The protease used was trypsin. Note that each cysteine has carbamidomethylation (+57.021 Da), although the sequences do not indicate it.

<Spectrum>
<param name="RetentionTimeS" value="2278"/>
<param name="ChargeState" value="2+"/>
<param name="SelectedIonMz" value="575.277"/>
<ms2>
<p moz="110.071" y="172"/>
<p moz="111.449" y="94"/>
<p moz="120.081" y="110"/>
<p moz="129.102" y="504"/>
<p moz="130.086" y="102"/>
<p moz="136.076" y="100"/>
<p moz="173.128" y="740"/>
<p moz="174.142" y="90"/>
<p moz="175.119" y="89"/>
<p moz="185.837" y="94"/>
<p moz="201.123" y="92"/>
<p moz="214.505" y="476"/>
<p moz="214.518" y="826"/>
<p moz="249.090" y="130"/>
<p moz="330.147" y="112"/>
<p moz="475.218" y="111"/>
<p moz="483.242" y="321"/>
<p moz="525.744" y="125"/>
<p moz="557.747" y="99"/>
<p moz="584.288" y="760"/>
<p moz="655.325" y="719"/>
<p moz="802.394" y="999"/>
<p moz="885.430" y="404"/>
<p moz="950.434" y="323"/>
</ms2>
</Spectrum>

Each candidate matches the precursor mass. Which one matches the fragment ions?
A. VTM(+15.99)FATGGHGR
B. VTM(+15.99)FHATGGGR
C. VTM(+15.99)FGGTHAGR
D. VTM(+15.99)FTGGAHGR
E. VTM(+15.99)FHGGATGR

Answer: A
Number of matched b and y ions: 8 for A, 6 for B, 6 for C, 6 for D and 6 for E.

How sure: secure
Peak assignments: 175.119 -> y1 | 483.242 -> y5 | 584.288 -> y6 | 655.325 -> y7 | 802.394 -> y8 | 475.218 -> y9 2+ | 525.744 -> y10 2+ | 201.123 -> b2 | 885.430 -> y9-CH4SO | 330.147 -> b3-H2O | 173.128 -> a2 | 249.090 -> TM(+15.99) internal | 110.071 -> immonium H | 120.081 -> immonium F